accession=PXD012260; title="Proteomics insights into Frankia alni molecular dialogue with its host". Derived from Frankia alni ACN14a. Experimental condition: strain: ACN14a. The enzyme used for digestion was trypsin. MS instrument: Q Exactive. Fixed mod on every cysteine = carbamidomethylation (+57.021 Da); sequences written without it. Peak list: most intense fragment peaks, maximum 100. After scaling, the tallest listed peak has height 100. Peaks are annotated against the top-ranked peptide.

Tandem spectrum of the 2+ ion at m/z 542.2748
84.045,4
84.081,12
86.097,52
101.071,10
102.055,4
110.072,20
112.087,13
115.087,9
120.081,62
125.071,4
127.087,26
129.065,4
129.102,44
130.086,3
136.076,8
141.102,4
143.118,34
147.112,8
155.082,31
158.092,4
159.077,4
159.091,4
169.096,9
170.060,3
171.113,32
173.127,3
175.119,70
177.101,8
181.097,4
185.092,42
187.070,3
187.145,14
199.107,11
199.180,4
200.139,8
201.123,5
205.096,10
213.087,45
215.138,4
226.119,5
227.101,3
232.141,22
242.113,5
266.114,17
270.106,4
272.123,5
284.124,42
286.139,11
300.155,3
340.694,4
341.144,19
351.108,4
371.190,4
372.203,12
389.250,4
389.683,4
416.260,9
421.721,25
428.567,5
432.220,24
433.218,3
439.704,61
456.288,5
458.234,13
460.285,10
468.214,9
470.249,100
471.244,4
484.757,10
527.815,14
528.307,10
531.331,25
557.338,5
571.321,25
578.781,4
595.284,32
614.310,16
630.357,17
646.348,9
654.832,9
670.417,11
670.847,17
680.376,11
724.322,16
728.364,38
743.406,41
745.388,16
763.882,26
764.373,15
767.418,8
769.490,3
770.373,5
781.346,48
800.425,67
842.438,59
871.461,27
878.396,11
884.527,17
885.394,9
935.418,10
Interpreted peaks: 86.097 [imm(L/I)] | 112.087 [imm(R-NH3)] | 158.092 [y1-NH3] | 175.119 [y1] | 185.092 [a2] | 213.087 [b2] | 226.119 [internal-PAG] | 266.114 [b3-H2O] | 270.106 [internal-GPD] | 284.124 [b3] | 341.144 [b4] | 371.190 [internal-DAAL] | 372.203 [y7 2+] | 389.250 [y3] | 460.285 [y4] | 484.757 [y10 2+] | 531.331 [y5] | 646.348 [y6] | 743.406 [y7] | 800.425 [y8] | 871.461 [y9]
Putative peptide: DPAGPDAALTR - 0.99
Modified residues: none | Chemical formula: C45H74N14O17 | Monoisotopic mass: 1082.5356 Da | Explained intensity: 31% | Bond coverage: 9 of 10 | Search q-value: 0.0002 | Protein: Glycosyl hydrolase (glgX, Q0RDG1) | Residues: 589-599 | Species: Frankia alni
Probably co-isolated: FGPGEYGAER [z=2] - 205.096 [b2] | 432.220 [y4] | 595.284 [y5] | 724.322 [y6] | 781.346 [y7] | 878.396 [y8] | 935.418 [y9]